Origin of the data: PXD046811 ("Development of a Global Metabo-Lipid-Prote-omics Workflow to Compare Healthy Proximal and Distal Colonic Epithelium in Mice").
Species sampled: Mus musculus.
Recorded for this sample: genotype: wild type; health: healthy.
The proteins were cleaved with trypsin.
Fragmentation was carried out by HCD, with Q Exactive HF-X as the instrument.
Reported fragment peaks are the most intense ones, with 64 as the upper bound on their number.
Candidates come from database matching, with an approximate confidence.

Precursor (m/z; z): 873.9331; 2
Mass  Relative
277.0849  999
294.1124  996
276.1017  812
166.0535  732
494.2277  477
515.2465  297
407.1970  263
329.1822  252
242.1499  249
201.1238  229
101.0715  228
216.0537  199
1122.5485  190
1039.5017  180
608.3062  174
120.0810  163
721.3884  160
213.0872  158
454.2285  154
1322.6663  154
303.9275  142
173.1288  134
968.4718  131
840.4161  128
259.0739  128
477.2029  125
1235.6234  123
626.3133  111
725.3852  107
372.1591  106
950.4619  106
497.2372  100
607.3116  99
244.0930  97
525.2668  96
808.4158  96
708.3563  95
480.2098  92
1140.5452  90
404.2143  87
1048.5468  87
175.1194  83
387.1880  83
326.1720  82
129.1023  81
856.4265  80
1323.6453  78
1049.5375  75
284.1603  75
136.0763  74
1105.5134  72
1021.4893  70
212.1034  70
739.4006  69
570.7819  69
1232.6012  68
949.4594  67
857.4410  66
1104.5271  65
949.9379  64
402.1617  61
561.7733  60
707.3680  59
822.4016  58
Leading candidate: LGTDQPLDQATISLQM(ox)
ID confidence: high, 99%
Elemental formula: C73H123N19O28S
Monoisotopic mass: 1745.8506 Da
Share of listed intensity explained: 75%
Protein's organism: Mus musculus
Matched peaks: {"y1": 166.0535, "y2": 294.1124, "y3": 407.1970, "y4": 494.2277, "y5": 607.3116, "y6": 708.3563, "b4": 387.1880, "b5": 515.2465, "b7": 725.3852, "b8": 840.4161, "b9": 968.4718, "b10": 1039.5017, "b11": 1140.5452, "y2-H2O": 276.1017, "y2-NH3": 277.0849, "y4-NH3": 477.2029, "b5-H2O": 497.2372, "b7-H2O": 707.3680, "b8-H2O": 822.4016, "b9-H2O": 950.4619, "b10-H2O": 1021.4893, "b11-H2O": 1122.5485, "b12-H2O": 1235.6234, "b13-H2O": 1322.6663, "b13-NH3": 1323.6453, "internal IS-CO": 173.1288, "internal IS": 201.1238, "internal LQ": 242.1499, "internal DQ": 244.0930, "internal PLD": 326.1720, "internal SLQ": 329.1822, "internal GTDQ": 402.1617, "internal DQPL": 454.2285, "internal PLDQA": 525.2668, "internal PLDQAT": 626.3133, "Q immonium": 101.0715}